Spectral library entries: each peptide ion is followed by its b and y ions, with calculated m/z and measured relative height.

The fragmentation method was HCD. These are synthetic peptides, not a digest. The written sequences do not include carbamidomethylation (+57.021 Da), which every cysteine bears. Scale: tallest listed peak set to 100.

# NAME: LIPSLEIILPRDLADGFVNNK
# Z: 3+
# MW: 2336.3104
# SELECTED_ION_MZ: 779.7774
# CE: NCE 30
# m/z	RelativeIntensity [%]	ion
1571.85	2	y14
1458.77	2	y13
1345.69	7	y12
1092.53	1	y10
1056.08	100	y19 2+
1039.09	1	b19 2+
1007.55	45	y18 2+
977.51	2	y9
964.04	40	y17 2+
907.49	46	y16 2+
879.55	1	b8
864.42	3	y8
842.97	43	y15 2+
793.38	4	y7
786.43	58	y14 2+
766.47	10	b7
729.89	31	y13 2+
678.36	25	y6
673.35	33	y12 2+
653.39	16	b6
621.34	1	y5
524.34	1	b5
474.27	7	y4
411.26	2	b4
375.20	20	y3
324.23	1	b3
261.16	13	y2
227.18	36	b2
147.11	4	y1

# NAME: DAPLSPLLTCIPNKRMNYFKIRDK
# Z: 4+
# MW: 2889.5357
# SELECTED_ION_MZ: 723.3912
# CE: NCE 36
# m/z	RelativeIntensity [%]	ion
1247.67	5	y20 2+
1214.64	28	y9
1204.16	11	y19 2+
1155.63	12	y18 2+
1099.09	45	y17 2+
1043.03	78	b18 2+
1042.55	67	y16 2+
992.02	34	y15 2+
912.01	20	y14 2+
869.81	9	y21 3+
855.47	100	y13 2+
832.12	60	y20 3+
806.94	6	y12 2+
803.11	79	y19 3+
770.76	12	y18 3+
733.06	27	y17 3+
695.37	17	y16 3+
659.42	5	y5
608.34	11	y14 3+
607.82	20	y9 2+
581.29	4	b6
570.65	10	y13 3+
484.24	7	b5
397.21	5	b4
284.12	20	b3
187.07	25	b2
147.11	23	y1

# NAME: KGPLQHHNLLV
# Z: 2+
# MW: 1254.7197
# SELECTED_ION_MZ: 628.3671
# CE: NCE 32
# m/z	RelativeIntensity [%]	ion
1127.63	8	y10
798.44	13	b7
661.38	20	b6
569.83	27	b10 2+
513.29	94	b9 2+
456.74	100	b8 2+
399.72	12	b7 2+
231.17	8	y2
118.09	3	y1

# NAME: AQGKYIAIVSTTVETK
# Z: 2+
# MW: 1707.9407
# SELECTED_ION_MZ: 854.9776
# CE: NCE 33
# m/z	RelativeIntensity [%]	ion
1509.85	10	y14
1324.74	53	y12
1161.67	53	y11
1048.59	100	y10
1031.59	8	b10
977.55	54	y9
944.56	13	b9
864.47	52	y8
845.49	26	b8
765.40	65	y7
755.43	8	y14 2+
732.40	27	b7
678.37	20	y6
661.37	38	b6
577.32	32	y5
548.28	81	b5
516.30	8	b10 2+
476.27	26	y4
385.22	19	b4
377.20	28	y3
257.12	21	b3
248.16	53	y2
200.10	69	b2
147.11	25	y1